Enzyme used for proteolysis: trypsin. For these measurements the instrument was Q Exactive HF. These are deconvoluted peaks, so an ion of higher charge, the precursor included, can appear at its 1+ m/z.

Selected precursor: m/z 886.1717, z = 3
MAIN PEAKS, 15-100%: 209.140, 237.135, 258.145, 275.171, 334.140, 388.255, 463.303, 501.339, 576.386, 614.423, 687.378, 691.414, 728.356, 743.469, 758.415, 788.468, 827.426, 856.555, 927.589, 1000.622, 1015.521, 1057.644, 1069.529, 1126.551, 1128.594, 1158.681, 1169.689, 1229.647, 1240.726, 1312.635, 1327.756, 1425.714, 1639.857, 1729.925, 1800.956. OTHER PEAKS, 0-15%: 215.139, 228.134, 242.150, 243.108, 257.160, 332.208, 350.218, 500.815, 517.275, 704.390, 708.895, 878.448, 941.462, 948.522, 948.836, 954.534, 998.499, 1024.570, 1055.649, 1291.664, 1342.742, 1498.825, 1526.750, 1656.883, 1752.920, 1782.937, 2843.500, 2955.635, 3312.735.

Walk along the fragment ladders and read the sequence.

Neutral precursor mass: 2655.493 Da, from m/z 886.1717 at charge 3+.

y series, read from the C-terminus, starting from water plus a proton (19.018):
y2 275.171: +256.153 = perhaps K + Q (order unknown)
y3 388.255: +113.084 = L/I
y4 501.339: +113.084 = L/I
y5 614.423: +113.084 = L/I
y6 743.469: +129.046 = E
y7 856.555: +113.086 = L/I
y8 927.589: +71.034 = A
y9 1055.649: +128.060 = Q
y10 1169.689: +114.040 = N
y11 1240.726: +71.037 = A
y12 1327.756: +87.030 = S
y14 1498.825: +171.069 = perhaps G + N (order unknown)
y16 1656.883: +158.058 = perhaps A + S, or G + T (order unknown)
MH+ minus the last y ion: 999.62 = an unassigned stretch

Here is the b series, read from the N-terminus and starting from a proton (1.007):
b2 237.135: +236.128 = perhaps H + V (order unknown)
b3 350.218: +113.083 = L/I
b4 463.303: +113.085 = L/I
b5 576.386: +113.083 = L/I
b6 691.414: +115.028 = D
b7 788.468: +97.054 = P
b9 1000.622: +212.154 = perhaps L/I + V (order unknown)
b10 1057.644: +57.022 = G
b11 1158.681: +101.037 = T
b ion 1729.925: +571.244 = an unassigned stretch
b ion 1800.956: +71.031 = A

These steps get as far as (236.128 Da)LLLDP(212.154 Da)GT(171.069 Da)SANQALELLL(256.153 Da), leaving the gaps open. Leu and Ile weigh the same, so both are written L.

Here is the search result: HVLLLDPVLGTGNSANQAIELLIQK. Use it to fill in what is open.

236.128 = HV (calculated 236.127)
212.154 = VL (calculated 212.152)
171.069 = GN (calculated 171.064)
256.153 = QK (calculated 256.154)
Total: 2655.496 Da calculated, 2655.493 Da from the precursor.

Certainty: firm, 99%
Peak labels: a2 = 209.140 | b2 = 237.135 | internal IQ = 242.150 | internal NQ = 243.108 | y2-H2O = 257.160 | y2-NH3 = 258.145 | y2 = 275.171 | b3-H2O = 332.208 | b3 = 350.218 | y3 = 388.255 | b4 = 463.303 | b9^2+ = 500.815 | y4 = 501.339 | b5 = 576.386 | y5 = 614.423 | b6 = 691.414 | b14^2+ = 708.895 | y6 = 743.469 | b7 = 788.468 | y7 = 856.555 | y8 = 927.589 | b19-H2O^2+ = 948.522 | b9 = 1000.622 | y9 = 1055.649 | b10 = 1057.644 | b11 = 1158.681 | y10 = 1169.689 | y11 = 1240.726 | y12 = 1327.756 | y14 = 1498.825 | y16-NH3 = 1639.857 | y16 = 1656.883 | b17 = 1729.925 | b18-H2O = 1782.937 | b18 = 1800.956